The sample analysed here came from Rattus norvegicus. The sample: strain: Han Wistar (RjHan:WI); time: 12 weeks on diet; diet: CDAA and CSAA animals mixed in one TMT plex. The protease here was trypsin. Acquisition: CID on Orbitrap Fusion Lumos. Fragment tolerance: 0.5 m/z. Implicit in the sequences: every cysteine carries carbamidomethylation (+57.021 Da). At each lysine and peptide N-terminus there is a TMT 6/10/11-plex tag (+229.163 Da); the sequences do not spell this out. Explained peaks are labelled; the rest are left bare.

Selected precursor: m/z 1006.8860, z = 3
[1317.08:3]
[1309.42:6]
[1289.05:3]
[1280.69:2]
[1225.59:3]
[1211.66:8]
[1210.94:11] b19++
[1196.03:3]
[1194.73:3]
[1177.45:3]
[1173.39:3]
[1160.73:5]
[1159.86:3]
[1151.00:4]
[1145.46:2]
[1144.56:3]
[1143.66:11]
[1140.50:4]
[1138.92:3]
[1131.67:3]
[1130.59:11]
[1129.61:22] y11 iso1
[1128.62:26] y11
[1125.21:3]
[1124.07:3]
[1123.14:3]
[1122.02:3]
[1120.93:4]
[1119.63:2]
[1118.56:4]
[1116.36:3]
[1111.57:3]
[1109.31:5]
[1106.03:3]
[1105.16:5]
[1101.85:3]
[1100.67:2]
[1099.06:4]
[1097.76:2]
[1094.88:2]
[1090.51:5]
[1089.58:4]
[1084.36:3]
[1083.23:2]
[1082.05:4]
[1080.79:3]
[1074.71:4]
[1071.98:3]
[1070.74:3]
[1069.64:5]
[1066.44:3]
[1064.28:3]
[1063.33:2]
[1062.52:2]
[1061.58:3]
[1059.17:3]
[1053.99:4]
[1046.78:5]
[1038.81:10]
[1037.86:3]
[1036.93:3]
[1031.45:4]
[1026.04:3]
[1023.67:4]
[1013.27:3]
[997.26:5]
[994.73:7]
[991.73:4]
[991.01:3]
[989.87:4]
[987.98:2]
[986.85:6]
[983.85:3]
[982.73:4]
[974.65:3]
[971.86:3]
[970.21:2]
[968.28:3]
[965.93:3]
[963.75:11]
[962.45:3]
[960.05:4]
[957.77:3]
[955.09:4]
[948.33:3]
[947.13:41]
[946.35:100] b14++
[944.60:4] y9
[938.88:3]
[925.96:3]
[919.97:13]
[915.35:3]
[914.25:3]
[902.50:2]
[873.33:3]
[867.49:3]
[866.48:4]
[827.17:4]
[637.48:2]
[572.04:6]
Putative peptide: SAPALACGNAMIFKPSPFTPVSALL
Estimated confidence: 45%
Observed mass: 3017.636 Da